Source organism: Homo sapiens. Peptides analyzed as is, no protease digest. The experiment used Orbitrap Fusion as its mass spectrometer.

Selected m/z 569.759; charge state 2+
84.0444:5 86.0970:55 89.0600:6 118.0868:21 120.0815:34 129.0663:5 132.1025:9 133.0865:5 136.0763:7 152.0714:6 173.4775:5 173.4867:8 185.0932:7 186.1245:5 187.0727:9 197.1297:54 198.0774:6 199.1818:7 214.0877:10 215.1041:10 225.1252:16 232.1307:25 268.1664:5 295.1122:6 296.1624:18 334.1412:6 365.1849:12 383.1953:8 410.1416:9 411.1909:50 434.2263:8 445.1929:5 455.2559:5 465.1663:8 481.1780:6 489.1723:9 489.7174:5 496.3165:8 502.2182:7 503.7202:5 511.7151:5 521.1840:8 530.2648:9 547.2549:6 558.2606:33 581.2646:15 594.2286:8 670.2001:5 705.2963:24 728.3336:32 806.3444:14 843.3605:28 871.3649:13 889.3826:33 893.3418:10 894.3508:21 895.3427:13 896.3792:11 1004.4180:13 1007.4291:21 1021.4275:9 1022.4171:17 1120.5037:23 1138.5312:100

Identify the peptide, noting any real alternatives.
[Gln->pyro-Glu]-QIADFM[Oxidation]TTNV
Confidence in the match: secure, 99%

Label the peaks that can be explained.
86.0970	L/I immonium
197.1297	a2+
411.1909	b4+
120.0815	F immonium
558.2606	b5+
889.3826	b8-H2O+
728.3336	y6+
843.3605	y7+
232.1307	y2+
705.2963	b6+
118.0868	y1+
296.1624	b3+
225.1252	b2+
581.2646	y5+
806.3444	b7+
1004.4180	b9-NH3+
215.1041	y2-NH3+
530.2648	a5+
1021.4275	b9+
187.0727	int AD
410.1416	int DFM[Oxidation]
434.2263	y4+
383.1953	a4+
295.1122	int FM[Oxidation]
334.1412	int ADF
481.1780	int ADFM[Oxidation]
268.1664	a3+
84.0444	a1+

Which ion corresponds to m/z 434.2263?
The ion y4+ gives the peak at m/z 434.2263; it corresponds to the last 4 residues (TTNV), charge 1+.